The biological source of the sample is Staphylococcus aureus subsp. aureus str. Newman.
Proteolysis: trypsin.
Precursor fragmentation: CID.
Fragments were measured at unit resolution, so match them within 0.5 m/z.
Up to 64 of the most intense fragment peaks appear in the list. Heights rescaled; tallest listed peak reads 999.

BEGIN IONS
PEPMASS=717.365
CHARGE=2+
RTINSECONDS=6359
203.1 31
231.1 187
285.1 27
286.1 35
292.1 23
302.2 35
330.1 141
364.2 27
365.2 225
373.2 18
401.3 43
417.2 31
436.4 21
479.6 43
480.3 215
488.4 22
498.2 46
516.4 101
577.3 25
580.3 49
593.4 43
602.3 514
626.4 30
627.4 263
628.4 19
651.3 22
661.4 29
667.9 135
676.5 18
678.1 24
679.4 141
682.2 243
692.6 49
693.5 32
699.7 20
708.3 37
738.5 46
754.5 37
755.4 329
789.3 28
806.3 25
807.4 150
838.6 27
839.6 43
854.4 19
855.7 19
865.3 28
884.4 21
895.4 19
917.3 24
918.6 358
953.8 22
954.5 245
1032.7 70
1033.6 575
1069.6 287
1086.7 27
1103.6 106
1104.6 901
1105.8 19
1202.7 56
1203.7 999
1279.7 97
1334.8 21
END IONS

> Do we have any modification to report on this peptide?
Modified: yes (a heavy SILAC label on K12).

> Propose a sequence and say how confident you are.
VMVADYQFDPLK(+8.01), 99%

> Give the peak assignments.
* 1203.7 = y10
* 1104.6 = y9
* 1033.6 = y8
* 602.3 = y10^2
* 918.6 = y7
* 755.4 = y6
* 1069.6 = b9
* 627.4 = y5
* 954.5 = b8
* 365.2 = y3
* 480.3 = y4
* 231.1 = b2
* 807.4 = b7
* 679.4 = b6
* 330.1 = b3
* 667.9 = y11^2
* 516.4 = b5
* 1279.7 = b11
* 498.2 = b5-18
* 738.5 = y6-17
* 401.3 = b4
* 302.2 = a3
* 203.1 = a2
* 661.4 = b6-18
* 789.3 = b7-18
* 1086.7 = y9-18
* 651.3 = a6
* 488.4 = a5
* 1334.8 = y11
* 628.4 = y5 iso1

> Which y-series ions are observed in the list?
y3, y4, y5, y6, y7, y8, y9, y10 and y11.